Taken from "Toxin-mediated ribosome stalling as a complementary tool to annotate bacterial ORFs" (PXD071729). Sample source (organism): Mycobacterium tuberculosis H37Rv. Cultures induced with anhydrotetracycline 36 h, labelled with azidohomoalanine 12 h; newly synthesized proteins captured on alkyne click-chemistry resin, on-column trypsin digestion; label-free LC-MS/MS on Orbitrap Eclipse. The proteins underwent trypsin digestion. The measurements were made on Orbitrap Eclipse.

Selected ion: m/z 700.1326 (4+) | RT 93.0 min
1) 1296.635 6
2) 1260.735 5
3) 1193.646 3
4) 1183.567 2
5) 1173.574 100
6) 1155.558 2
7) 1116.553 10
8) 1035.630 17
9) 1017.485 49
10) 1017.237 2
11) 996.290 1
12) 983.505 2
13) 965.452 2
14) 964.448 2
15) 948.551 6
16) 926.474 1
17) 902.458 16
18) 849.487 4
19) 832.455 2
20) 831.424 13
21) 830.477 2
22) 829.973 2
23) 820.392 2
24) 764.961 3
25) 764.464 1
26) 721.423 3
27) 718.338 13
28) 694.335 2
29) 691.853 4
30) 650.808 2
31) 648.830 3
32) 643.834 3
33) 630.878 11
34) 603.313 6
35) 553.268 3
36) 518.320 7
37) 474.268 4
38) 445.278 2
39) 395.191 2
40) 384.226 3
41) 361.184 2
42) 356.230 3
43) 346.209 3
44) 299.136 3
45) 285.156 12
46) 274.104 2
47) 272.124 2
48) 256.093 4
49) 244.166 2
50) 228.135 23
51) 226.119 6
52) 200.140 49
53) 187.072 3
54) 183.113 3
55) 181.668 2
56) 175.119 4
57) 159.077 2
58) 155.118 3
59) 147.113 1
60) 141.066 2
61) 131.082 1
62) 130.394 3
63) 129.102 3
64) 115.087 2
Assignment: ADSAGTLVSSHLMGPIPQPSAIRPGIPK - 0.90
Modifications: none | Precursor mass error: +2.0 ppm | Share of listed intensity explained: 14% | Cleavages seen: 8 of 27 | Precursor neutral mass: 2796.501 Da | Residues whose order the peaks leave open: A1-D2, A4-L12, G14-I16, P17-Q18, P19-I26
Annotation:
147.113	y1
244.166	y2
1035.630	y10
518.320	y10^2
1260.735	y12
630.878	y12^2
764.464	y15^2
829.973	y16^2
187.072	b2
274.104	b3
129.102	y1-H2O
256.093	b3-H2O
159.077	a2
764.961	y15^2 M+1
830.477	y16^2 M+1
Probable co-eluting peptide: NIGVDALDELADR, charge 2, m/z 700.86; its peaks: y1 175.119, b2 228.135, b3 285.156, y3 361.184, b4 384.226, y4 474.268, y5 603.313, y6 718.338, y7 831.424, y8 902.458, y9 1017.485, y10 1116.553, y11 1173.574